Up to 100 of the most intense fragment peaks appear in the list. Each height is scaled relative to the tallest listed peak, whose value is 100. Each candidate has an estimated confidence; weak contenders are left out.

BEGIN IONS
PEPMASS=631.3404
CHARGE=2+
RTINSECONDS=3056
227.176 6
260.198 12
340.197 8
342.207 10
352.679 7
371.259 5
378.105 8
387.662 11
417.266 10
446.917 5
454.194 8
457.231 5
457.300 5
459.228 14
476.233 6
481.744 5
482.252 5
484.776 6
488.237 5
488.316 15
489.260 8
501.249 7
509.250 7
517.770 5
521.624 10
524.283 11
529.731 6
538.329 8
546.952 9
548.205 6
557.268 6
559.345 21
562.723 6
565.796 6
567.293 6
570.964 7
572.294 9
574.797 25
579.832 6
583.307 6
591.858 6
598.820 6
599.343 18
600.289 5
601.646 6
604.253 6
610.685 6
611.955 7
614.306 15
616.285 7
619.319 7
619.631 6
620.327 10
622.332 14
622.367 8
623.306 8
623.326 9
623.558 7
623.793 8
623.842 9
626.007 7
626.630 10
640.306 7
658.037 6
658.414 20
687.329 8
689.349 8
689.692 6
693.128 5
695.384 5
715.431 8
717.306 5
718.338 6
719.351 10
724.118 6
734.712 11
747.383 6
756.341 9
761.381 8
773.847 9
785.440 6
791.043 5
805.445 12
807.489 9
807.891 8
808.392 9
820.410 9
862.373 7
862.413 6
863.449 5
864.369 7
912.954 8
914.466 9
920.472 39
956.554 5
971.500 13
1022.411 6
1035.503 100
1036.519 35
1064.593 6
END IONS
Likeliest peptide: LIDDM[+15.9949]VAQ[+0.9840]VLK
Probability correct: 95%
Error: +2.1 ppm | Matched intensity: 34% | Bond coverage: 8 of 10 | Source protein: Isocitrate dehydrogenase [NADP], mitochondrial (IDH2, Q04467) | Taxon: Bos taurus
Ions assigned: 227.176 [b2], 260.198 [y2], 342.207 [b3], 457.231 [b4], 488.316 [y4], 509.250 [y9-H2O++], 559.345 [y5], 565.796 [y10-H2O++], 574.797 [y10++], 599.343 [p-CH4SO++], 622.332 [p-H2O++], 658.414 [y6], 805.445 [y7], 920.472 [y8], 971.500 [y9-CH4SO], 1035.503 [y9]

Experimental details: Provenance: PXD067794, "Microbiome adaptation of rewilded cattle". This one is from Bos taurus. Experimental condition: material: feces; setting: rewilded free-ranging herd, forest and coastal foraging; extract: microbial cell protein, in-gel tryptic digest. Digestion was done with trypsin. Run on timsTOF Pro.